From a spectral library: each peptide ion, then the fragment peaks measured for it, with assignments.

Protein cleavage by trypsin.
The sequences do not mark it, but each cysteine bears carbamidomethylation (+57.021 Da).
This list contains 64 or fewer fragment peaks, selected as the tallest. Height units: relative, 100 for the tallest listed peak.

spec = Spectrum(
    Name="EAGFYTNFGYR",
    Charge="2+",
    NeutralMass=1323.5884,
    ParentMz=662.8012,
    msms={101.071: 1, 102.055: (7, "a1"), 103.054: 2, 110.071: 1, 116.070: 2, 120.081: (100, "imm F"), 127.087: 3, 129.102: 11, 130.086: 10, 136.076: (23, "imm Y"), 147.113: 13, 155.082: 10, 158.092: (1, "y1-17"), 173.092: (17, "a2"), 175.119: (6, "y1"), 177.102: (31, "internal GF-28"), 183.076: (19, "b2-18"), 201.087: (5, "b2"), 205.097: (5, "internal GF"), 212.103: 9, 213.086: 3, 218.150: 2, 237.124: (2, "internal YT-28"), 240.097: (3, "b3-18"), 258.107: (7, "b3"), 260.197: 3, 261.973: 1, 262.120: (1, "internal NF"), 265.118: (3, "internal YT"), 270.108: 7, 283.144: 2, 338.182: (2, "y2"), 359.170: 13, 377.182: 3, 378.180: (2, "y3-17"), 387.165: (5, "b4-18"), 389.181: 1, 395.203: (7, "y3"), 525.245: (1, "y4-17"), 542.274: (6, "y4"), 639.285: (3, "y5-17"), 656.314: (14, "y5"), 676.119: 1, 713.332: 1, 740.335: (2, "y6-17"), 757.363: (34, "y6"), 902.409: (3, "y7-18"), 903.411: 4, 906.504: 3, 918.249: 8, 920.426: (33, "y7"), 922.421: 3, 1037.311: 3, 1065.317: 7, 1067.495: (4, "y8"), 1124.514: (12, "y9"), 1150.386: 3, 1178.390: 3}
)
Estimated confidence: 99%